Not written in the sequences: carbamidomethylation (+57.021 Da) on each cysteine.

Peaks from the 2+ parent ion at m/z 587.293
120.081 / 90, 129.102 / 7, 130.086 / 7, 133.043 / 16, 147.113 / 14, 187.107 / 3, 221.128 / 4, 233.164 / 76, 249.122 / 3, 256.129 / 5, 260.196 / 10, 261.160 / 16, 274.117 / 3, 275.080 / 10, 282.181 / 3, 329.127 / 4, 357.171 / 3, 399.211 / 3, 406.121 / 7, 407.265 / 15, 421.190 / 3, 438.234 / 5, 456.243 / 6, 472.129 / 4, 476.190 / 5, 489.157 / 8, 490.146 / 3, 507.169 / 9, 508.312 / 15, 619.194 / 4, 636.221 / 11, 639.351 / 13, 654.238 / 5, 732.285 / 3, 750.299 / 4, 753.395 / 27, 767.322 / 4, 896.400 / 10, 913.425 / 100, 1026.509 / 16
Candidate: FLCNMTFLK, 0.99
Mods: only the fixed ones; Molecular formula: C54H84N12O13S2; Theoretical neutral mass: 1172.5722 Da; Bonds covered: 8 of 8; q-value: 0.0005; Measured neutral mass: 1172.571 Da; Residues the ladder does not order: none
Peaks accounted for:
147.113  y(1)
260.196  y(2)
407.265  y(3)
508.312  y(4)
639.351  y(5)
753.395  y(6)
913.425  y(7)
1026.509  y(8)
261.160  b(2)
421.190  b(3)
767.322  b(6)
129.102  y(1)-18
130.086  y(1)-17
896.400  y(7)-17
750.299  b(6)-17
233.164  a(2)
221.128  int(TF-28)
249.122  int(TF)
275.080  int(CN)
406.121  int(CNM)
507.169  int(CNMT)
120.081  immonium F
133.043  immonium C(cam)

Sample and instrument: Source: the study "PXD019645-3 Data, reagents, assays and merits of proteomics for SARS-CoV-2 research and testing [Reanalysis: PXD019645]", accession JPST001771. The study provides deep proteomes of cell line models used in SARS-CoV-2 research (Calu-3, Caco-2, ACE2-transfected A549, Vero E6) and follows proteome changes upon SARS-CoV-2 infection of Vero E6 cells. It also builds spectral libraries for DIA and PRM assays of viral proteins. The digesting enzyme was trypsin. The experiment used Orbitrap Fusion Lumos as its mass spectrometer.